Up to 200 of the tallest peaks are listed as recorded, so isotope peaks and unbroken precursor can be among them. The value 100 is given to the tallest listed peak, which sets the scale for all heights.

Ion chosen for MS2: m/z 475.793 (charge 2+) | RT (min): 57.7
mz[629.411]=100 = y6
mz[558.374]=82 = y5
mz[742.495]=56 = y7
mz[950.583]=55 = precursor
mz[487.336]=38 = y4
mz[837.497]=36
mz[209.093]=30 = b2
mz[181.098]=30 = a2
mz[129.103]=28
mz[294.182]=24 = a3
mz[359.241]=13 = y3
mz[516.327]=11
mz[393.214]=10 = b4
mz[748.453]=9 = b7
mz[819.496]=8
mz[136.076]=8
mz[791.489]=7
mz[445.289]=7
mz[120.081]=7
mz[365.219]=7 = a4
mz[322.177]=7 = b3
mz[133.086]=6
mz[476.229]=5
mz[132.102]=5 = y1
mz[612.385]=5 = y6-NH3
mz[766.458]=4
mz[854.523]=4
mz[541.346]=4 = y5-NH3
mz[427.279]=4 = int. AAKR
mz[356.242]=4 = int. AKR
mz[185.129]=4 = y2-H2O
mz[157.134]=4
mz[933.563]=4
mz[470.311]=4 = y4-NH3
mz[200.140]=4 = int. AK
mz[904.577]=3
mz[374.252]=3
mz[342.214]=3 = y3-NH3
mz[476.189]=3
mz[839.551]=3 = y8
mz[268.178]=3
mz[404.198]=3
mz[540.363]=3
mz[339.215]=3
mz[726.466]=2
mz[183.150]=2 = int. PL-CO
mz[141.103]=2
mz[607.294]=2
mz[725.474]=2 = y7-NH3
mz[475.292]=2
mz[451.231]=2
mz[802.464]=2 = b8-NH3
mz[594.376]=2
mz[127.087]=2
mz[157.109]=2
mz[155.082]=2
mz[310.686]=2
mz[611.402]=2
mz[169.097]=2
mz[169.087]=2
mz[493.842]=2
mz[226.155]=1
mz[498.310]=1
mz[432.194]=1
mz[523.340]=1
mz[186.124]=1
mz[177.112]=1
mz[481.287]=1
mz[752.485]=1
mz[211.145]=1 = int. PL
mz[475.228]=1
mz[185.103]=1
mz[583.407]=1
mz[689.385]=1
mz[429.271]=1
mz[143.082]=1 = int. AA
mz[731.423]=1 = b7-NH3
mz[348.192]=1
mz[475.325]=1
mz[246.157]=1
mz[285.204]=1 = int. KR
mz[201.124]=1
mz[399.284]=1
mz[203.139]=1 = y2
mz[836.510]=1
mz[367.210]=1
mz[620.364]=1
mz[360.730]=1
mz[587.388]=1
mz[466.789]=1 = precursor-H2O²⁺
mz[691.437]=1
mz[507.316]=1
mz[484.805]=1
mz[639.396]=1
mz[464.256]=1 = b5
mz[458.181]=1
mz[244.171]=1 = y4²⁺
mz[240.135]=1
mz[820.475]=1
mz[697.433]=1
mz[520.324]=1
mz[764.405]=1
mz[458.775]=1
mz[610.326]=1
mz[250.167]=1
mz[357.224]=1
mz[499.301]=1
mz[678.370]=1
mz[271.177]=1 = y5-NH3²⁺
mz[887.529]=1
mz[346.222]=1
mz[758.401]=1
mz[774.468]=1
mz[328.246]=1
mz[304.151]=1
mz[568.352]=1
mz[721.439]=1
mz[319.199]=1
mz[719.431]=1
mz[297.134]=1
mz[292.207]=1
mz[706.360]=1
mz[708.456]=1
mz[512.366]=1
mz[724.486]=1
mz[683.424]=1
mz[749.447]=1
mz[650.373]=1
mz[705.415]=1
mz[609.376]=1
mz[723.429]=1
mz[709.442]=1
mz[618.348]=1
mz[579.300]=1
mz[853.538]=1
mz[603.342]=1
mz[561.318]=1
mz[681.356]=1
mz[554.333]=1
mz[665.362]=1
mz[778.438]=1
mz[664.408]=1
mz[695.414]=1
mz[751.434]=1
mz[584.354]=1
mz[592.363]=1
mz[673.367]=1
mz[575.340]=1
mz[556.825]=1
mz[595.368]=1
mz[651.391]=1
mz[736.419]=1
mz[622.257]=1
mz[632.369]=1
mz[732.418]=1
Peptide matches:
1) (pyro)-QPLAAKRAL [99%]
PTMs: cyclisation to pyroglutamate on the N-terminus
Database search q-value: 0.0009
Protein: Transmembrane protein with metallophosphoesterase domain (TMPPE, Q6ZT21)
Organism: Homo sapiens
Observed mass: 949.571 Da
Order taken from the database: none

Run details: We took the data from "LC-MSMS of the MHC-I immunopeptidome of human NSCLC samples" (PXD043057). The sample was sourced from Homo sapiens. Sample conditions: material: lung tumor tissue; clinical group: non-small cell lung carcinoma; extract: MHC class I immunoprecipitation (W6/32), eluted peptides. Take into account that no protease digestion was applied to these peptides. MS used: orbitrap.